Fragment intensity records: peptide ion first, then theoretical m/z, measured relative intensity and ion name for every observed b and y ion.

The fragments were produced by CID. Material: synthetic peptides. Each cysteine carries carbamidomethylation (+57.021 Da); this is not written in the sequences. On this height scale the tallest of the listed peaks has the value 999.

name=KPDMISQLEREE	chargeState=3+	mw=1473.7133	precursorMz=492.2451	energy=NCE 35
562.2467 <999>(y(4)) 675.3308 <686>(y(5))
457.2442 <678>(b(8)++) 664.3373 <672>(b(11)++)
585.3065 <392>(b(5)) 338.1690 <352>(y(5)++)
800.3971 <320>(b(7)) 433.2041 <227>(y(3))
599.8161 <208>(b(10)++) 400.7022 <207>(b(7)++)
672.3385 <187>(b(6)) 445.7143 <181>(y(7)++)
277.1030 <142>(y(2)) 402.1983 <119>(y(6)++)
521.7655 <117>(b(9)++) 472.2224 <107>(b(4))
336.6729 <100>(b(6)++) 803.3893 <50>(y(6))
293.1569 <37>(b(5)++) 148.0604 <33>(y(1))
913.4811 <27>(b(8)) 226.1550 <17>(b(2))
502.2564 <16>(y(8)++) 281.6270 <15>(y(4)++)
890.4214 <14>(y(7)) 625.2901 <12>(y(10)++)
567.7766 <9>(y(9)++) 341.1819 <8>(b(3))
217.1057 <5>(y(3)++) 171.0946 <3>(b(3)++)

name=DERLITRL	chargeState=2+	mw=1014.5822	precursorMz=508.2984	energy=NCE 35
450.7849 <999>(y(7)++) 386.2636 <125>(y(6)++)
442.7511 <31>(b(7)++) 615.4188 <29>(y(5))
502.3347 <16>(y(4)) 627.3461 <16>(b(5))
389.2507 <14>(y(3)) 401.1779 <11>(b(3))
728.3937 <8>(b(6)) 245.0768 <4>(b(2))
288.2030 <3>(y(2)) 514.2620 <1>(b(4))
364.7005 <1>(b(6)++) 884.4948 <1>(b(7))
771.5200 <1>(y(6)) 314.1767 <1>(b(5)++)

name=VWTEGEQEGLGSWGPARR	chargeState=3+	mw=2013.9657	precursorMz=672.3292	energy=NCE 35
865.4163 <999>(y(16)++) 750.3711 <165>(y(14)++)
814.8924 <146>(y(15)++) 657.3391 <120>(y(12)++)
286.1550 <92>(b(2)) 958.4559 <58>(y(17)++)
721.8604 <49>(y(13)++) 920.9343 <42>(b(17)++)
528.7885 <34>(y(10)++) 742.4107 <31>(y(6))
593.3098 <25>(y(11)++) 573.2667 <25>(b(5))
886.4642 <22>(y(8)) 959.4105 <21>(b(8))
516.2453 <18>(b(4)) 499.3099 <18>(y(4))
443.7357 <17>(y(8)++) 387.2027 <17>(b(3))
702.3093 <17>(b(6)) 556.3314 <14>(y(5))
415.2250 <13>(y(7)++) 829.4427 <11>(y(7))
500.2778 <10>(y(9)++) 402.2572 <6>(y(3))
331.2201 <6>(y(2)) 999.5483 <5>(y(9))
278.6693 <4>(y(5)++) 1129.5160 <4>(b(10))
250.1586 <4>(y(4)++) 1016.4319 <4>(b(9))
1056.5697 <2>(y(10)) 1186.5375 <2>(b(11))
1185.6123 <1>(y(11)) 1442.7135 <1>(y(13))
1684.7601 <1>(b(16)) 1273.5696 <1>(b(12))
1313.6709 <1>(y(12)) 1499.7350 <1>(y(14))

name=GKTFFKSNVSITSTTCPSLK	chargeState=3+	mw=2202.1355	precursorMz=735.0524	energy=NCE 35
994.4874 <999>(y(9)) 893.4397 <815>(y(8))
605.3350 <777>(b(11)++) 655.8588 <663>(b(12)++)
1009.5168 <624>(y(18)++) 1009.5466 <624>(b(9))
705.3600 <590>(y(6)) 806.4077 <513>(y(7))
699.3748 <421>(b(13)++) 647.3396 <308>(y(12)++)
604.3123 <281>(y(5)) 958.9930 <253>(y(17)++)
880.4378 <244>(b(16)++) 800.4225 <233>(b(15)++)
749.8986 <214>(b(14)++) 444.2816 <212>(y(4))
1029.0222 <197>(b(19)++) 581.3082 <190>(b(5))
548.7929 <172>(b(10)++) 1107.5714 <146>(y(10))
505.2769 <139>(b(9)++) 1194.6035 <139>(y(11))
1209.6626 <125>(b(11)) 885.4587 <104>(y(16)++)
597.8054 <102>(y(11)++) 1096.5786 <100>(b(10))
709.4032 <85>(b(6)) 972.4802 <84>(b(18)++)
434.2398 <68>(b(4)) 497.7473 <65>(y(9)++)
554.2894 <56>(y(10)++) 796.4352 <56>(b(7))
811.9246 <47>(y(15)++) 910.4781 <41>(b(8))
928.9642 <29>(b(17)++) 704.3610 <25>(y(13)++)
1310.7103 <20>(b(12)) 287.1714 <20>(b(3))
455.7427 <19>(b(8)++) 353.1836 <19>(y(6)++)
447.2235 <18>(y(8)++) 347.2289 <18>(y(3))
260.1969 <18>(y(2)) 355.2052 <17>(b(6)++)
403.7075 <16>(y(7)++) 1073.5643 <16>(y(19)++)
1293.6719 <7>(y(12)) 1494.7468 <5>(y(14))
1397.7423 <4>(b(13)) 217.6235 <3>(b(4)++)
291.1577 <3>(b(5)++) 1407.7148 <2>(y(13))
1498.7900 <1>(b(14)) 1769.9102 <1>(y(16))
1599.8376 <1>(b(15))

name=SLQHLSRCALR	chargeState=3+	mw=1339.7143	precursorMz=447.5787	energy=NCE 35
570.8064 <999>(y(9)++) 506.7771 <999>(y(8)++)
411.7327 <892>(b(7)++) 438.2476 <410>(y(7)++)
381.7056 <315>(y(6)++) 260.1390 <168>(y(4)++)
201.1234 <104>(b(2)) 333.6821 <95>(b(6)++)
579.3250 <91>(b(5)) 338.1896 <88>(y(5)++)
466.2408 <77>(b(4)) 519.2708 <67>(y(4))
583.8086 <66>(b(10)++) 175.1190 <61>(y(1))
627.3484 <58>(y(10)++) 329.1819 <43>(b(3))
527.2665 <37>(b(9)++) 666.3569 <30>(b(6))
359.2401 <25>(y(3)) 288.2030 <24>(y(2))
491.7480 <19>(b(8)++) 675.3719 <18>(y(5))
290.1661 <16>(b(5)++) 762.4039 <14>(y(6))
822.4581 <9>(b(7)) 180.1237 <6>(y(3)++)
875.4880 <2>(y(7)) 144.6051 <1>(y(2)++)
1053.5259 <1>(b(9))

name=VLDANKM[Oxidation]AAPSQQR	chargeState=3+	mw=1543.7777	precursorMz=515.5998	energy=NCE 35
465.7393 <999>(b(9)++) 615.3209 <910>(y(5))
308.1641 <248>(y(5)++) 666.8199 <192>(y(12)++)
430.2207 <151>(b(8)++) 930.4713 <80>(b(9))
213.1598 <36>(b(2)) 431.2361 <25>(y(3))
723.3619 <24>(y(13)++) 859.4342 <21>(b(8))
609.3064 <20>(y(11)++) 328.1867 <17>(b(3))
343.6826 <17>(y(6)++) 686.3580 <17>(y(6))
573.7878 <14>(y(10)++) 399.2238 <13>(b(4))
452.7189 <12>(y(8)++) 557.7817 <7>(b(11)++)
394.7022 <7>(b(7)++) 621.8110 <7>(b(12)++)
641.3617 <6>(b(6)) 303.1775 <6>(y(2))
757.3951 <5>(y(7)) 518.2681 <3>(y(4))
788.3971 <3>(b(7)) 175.1190 <2>(y(1))
379.2012 <1>(y(7)++) 216.1217 <1>(y(3)++)
904.4305 <1>(y(8)) 1114.5562 <1>(b(11))
321.1845 <1>(b(6)++) 259.6377 <1>(y(4)++)
516.7664 <1>(y(9)++) 1032.5255 <1>(y(9))

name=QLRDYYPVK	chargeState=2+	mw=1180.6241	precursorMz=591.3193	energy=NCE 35
839.4046 <999>(b(6)) 513.2780 <644>(b(4))
1035.5258 <635>(b(8)) 669.3607 <550>(y(5))
343.2340 <546>(y(3)) 468.7323 <349>(b(7)++)
676.3413 <86>(b(5)) 518.2665 <72>(b(8)++)
506.2973 <71>(y(4)) 420.2060 <63>(b(6)++)
1053.5728 <50>(y(8)) 784.3876 <47>(y(6))
527.2900 <45>(y(8)++) 398.2510 <37>(b(3))
246.1812 <30>(y(2)) 936.4574 <20>(b(7))
940.4887 <18>(y(7)) 470.7480 <11>(y(7)++)
335.1840 <10>(y(5)++) 242.1499 <3>(b(2))
257.1426 <1>(b(4)++)

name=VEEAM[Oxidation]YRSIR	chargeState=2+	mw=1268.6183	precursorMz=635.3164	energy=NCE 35
521.2609 <999>(y(8)++) 456.7396 <518>(y(7)++)
1095.5139 <269>(b(9)) 895.3978 <121>(b(7))
585.7822 <100>(y(9)++) 375.2350 <98>(y(3))
982.4299 <73>(b(8)) 229.1183 <73>(b(2))
288.2030 <66>(y(2)) 358.1609 <57>(b(3))
421.2211 <40>(y(6)++) 694.3995 <38>(y(5))
429.1980 <34>(b(4)) 491.7186 <30>(b(8)++)
531.3362 <24>(y(4)) 448.2025 <18>(b(7)++)
739.2967 <18>(b(6)) 548.2606 <15>(b(9)++)
1041.5146 <11>(y(8)) 912.4720 <9>(y(7))
841.4349 <9>(y(6)) 576.2334 <8>(b(5))
347.7034 <8>(y(5)++)

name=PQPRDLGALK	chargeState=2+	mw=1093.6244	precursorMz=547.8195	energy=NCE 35
869.5203 <999>(y(8)) 594.2994 <843>(b(5))
501.3395 <787>(y(5)) 948.5261 <671>(b(9))
835.4421 <468>(b(8)) 226.1186 <273>(b(2))
435.2638 <190>(y(8)++) 418.2247 <156>(b(8)++)
474.7667 <144>(b(9)++) 499.2931 <132>(y(9)++)
260.1969 <97>(y(2)) 764.4050 <74>(b(7))
707.3835 <58>(b(6)) 388.2554 <47>(y(4))
616.3665 <46>(y(6)) 479.2725 <44>(b(4))
354.1954 <26>(b(6)++) 331.2340 <26>(y(3))
323.1714 <15>(b(3)) 772.4676 <14>(y(7))
997.5789 <8>(y(9)) 386.7374 <7>(y(7)++)
297.6534 <7>(b(5)++) 251.1734 <3>(y(5)++)

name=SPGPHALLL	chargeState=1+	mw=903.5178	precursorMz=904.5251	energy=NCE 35
773.4304 <999>(b(8)) 720.4403 <591>(y(7))
660.3464 <542>(b(7)) 663.4188 <253>(y(6))
476.2252 <232>(b(5)) 547.2623 <144>(b(6))
566.3661 <93>(y(5)) 817.4930 <52>(y(8))
429.3072 <2>(y(4)) 358.2700 <2>(y(3))
339.1663 <2>(b(4))

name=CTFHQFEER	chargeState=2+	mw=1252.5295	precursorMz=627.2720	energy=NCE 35
845.3900 <999>(y(6)) 304.1616 <850>(y(2))
950.3825 <811>(b(7)) 708.3311 <784>(y(5))
580.2725 <640>(y(4)) 992.4584 <488>(y(7))
423.1987 <395>(y(6)++) 546.2130 <357>(b(4))
496.7329 <336>(y(7)++) 674.2715 <314>(b(5))
547.2567 <297>(y(8)++) 1079.4250 <229>(b(8))
433.2041 <215>(y(3)) 409.1540 <143>(b(3))
262.0856 <141>(b(2)) 821.3399 <134>(b(6))
540.2162 <61>(b(8)++) 1093.5061 <18>(y(8))
475.6949 <17>(b(7)++) 411.1736 <13>(b(6)++)
175.1190 <7>(y(1))

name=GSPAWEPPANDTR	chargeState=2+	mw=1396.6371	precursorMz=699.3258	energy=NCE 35
770.3792 <999>(y(7)) 627.2991 <653>(y(11)++)
628.2725 <592>(b(6)) 899.4218 <325>(y(8))
499.2299 <202>(b(5)) 1085.5011 <117>(y(9))
313.1506 <37>(b(4)) 673.3264 <32>(y(6))
576.2736 <25>(y(5)) 543.2542 <22>(y(9)++)
385.6932 <16>(y(7)++) 1156.5382 <14>(y(10))
893.4152 <11>(b(9)) 1007.4581 <11>(b(10))
725.3253 <7>(b(7)) 505.2365 <7>(y(4))
391.1936 <5>(y(3)) 1223.5327 <4>(b(12))
1122.4851 <4>(b(11)) 242.1135 <3>(b(3))
276.1666 <3>(y(2)) 822.3781 <2>(b(8))
337.1668 <1>(y(6)++) 1253.5909 <1>(y(11))

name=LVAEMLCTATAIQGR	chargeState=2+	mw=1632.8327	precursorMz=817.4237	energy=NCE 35
473.2831 <999>(y(4)) 977.4833 <941>(y(9))
645.3679 <862>(y(6)) 544.2800 <825>(b(5))
544.3202 <825>(y(5)) 360.1990 <795>(y(3))
1274.6483 <727>(b(12)) 1090.5271 <722>(b(10))
1090.5674 <722>(y(10)) 716.4050 <528>(y(7))
657.3640 <470>(b(6)) 1161.5642 <395>(b(11))
989.4794 <381>(b(9)) 711.3474 <308>(y(13)++)
1221.6078 <229>(y(11)) 1402.7069 <214>(b(13))
918.4423 <181>(b(8)) 1350.6504 <107>(y(12))
409.2299 <97>(y(8)++) 413.2395 <94>(b(4))
232.1404 <91>(y(2)) 1421.6875 <80>(y(13))
675.8289 <77>(y(12)++) 284.1969 <54>(b(3))
611.3076 <53>(y(11)++) 760.8816 <35>(y(14)++)
1459.7284 <34>(b(14)) 489.2453 <23>(y(9)++)

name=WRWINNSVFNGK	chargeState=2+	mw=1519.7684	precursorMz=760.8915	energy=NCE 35
1056.5374 <999>(b(8)) 1203.6058 <526>(b(9))
465.2456 <507>(y(4)) 642.3511 <378>(b(4))
1317.6487 <316>(b(10)) 1178.5953 <236>(y(10))
879.4319 <233>(y(8)) 318.1772 <210>(y(3))
651.3461 <206>(y(6)) 870.4370 <203>(b(6))
343.1877 <179>(b(2)) 957.4689 <173>(b(7))
1374.6702 <172>(b(11)) 687.8387 <165>(b(11)++)
326.1767 <138>(y(6)++) 529.2670 <132>(b(3))
564.3140 <108>(y(5)) 992.5160 <87>(y(9))
659.3280 <73>(b(10)++) 756.3940 <72>(b(5))
667.8518 <49>(y(11)++) 602.3065 <42>(b(9)++)
440.2196 <30>(y(8)++) 435.7221 <28>(b(6)++)
383.1981 <16>(y(7)++) 479.2381 <11>(b(7)++)
765.3890 <9>(y(7))